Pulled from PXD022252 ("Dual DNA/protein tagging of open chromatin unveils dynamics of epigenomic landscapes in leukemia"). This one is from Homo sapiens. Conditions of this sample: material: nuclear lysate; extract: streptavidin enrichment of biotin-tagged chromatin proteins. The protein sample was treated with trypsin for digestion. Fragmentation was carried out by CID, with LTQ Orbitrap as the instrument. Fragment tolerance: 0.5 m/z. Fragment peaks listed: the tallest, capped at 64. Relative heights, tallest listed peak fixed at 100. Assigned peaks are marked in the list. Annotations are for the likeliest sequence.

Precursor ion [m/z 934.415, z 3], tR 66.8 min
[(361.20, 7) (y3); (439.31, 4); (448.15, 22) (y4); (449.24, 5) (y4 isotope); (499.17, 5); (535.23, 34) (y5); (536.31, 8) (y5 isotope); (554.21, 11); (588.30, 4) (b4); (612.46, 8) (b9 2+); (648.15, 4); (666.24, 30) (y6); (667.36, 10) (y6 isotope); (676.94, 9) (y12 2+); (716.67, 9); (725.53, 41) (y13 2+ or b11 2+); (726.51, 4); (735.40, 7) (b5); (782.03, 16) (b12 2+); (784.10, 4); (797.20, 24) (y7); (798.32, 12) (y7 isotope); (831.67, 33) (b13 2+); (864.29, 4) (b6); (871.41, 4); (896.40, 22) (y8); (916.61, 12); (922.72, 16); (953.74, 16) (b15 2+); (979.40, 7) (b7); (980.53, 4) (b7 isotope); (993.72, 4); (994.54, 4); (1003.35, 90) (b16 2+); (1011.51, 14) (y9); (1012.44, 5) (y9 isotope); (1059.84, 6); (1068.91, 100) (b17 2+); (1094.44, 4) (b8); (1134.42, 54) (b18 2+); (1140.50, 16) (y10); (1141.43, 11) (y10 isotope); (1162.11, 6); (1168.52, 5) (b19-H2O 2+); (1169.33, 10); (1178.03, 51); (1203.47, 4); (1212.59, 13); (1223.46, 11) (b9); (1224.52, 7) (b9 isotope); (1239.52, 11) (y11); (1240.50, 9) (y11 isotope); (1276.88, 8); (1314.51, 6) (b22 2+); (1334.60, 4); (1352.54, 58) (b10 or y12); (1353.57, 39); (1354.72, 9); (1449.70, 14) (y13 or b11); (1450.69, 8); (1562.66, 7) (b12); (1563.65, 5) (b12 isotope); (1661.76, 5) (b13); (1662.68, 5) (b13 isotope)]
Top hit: [+229.1629]-GTSLM[+15.9949]EDDEEPIVEDVMMSSEGR
Match probability: 0.99
Chemical formula: C110[13C]4H186N27[15N]O47S3
Share of listed intensity explained: 76%
Bond coverage: 17 of 22
Taxon: Homo sapiens
Residues the ladder does not order: G1-L4, E10-P11, E21-G22